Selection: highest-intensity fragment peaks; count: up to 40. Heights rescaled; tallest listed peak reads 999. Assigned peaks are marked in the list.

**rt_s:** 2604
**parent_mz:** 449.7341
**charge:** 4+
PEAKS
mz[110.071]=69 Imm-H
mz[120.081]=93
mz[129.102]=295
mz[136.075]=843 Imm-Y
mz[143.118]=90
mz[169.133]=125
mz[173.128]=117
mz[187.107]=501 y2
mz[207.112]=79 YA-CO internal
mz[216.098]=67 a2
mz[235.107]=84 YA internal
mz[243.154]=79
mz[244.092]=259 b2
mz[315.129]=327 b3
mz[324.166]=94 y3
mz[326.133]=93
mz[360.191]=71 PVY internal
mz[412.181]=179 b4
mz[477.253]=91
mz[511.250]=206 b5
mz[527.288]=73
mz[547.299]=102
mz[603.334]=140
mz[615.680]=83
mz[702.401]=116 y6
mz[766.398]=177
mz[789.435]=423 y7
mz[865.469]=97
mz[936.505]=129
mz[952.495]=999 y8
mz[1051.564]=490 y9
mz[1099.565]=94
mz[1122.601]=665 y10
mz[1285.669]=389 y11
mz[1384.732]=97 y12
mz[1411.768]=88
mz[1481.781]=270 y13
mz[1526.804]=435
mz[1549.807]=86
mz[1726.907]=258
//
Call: NEAPVYAVYSKIHHPA
Confidence: 0.99
Alternatives: none
Mods: none
Chemical formula: C83H122N22O23
Calculated monoisotopic mass: 1794.9053 Da
Precursor mass error: +1.1 ppm
Share of listed intensity explained: 69%
Protein match: Signal transducing adaptor molecule 2 (STAM2, G3N315)
Protein positions: 366-381
Taxon: Bos taurus
Precursor neutral mass: 1794.907 Da
Order not fixed by the main ion series: N1-E2, K11-H13, P15-A16

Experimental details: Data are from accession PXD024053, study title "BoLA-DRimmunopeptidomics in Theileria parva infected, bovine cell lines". The sample material stems from Bos taurus. No protease step here; the peptides were measured undigested.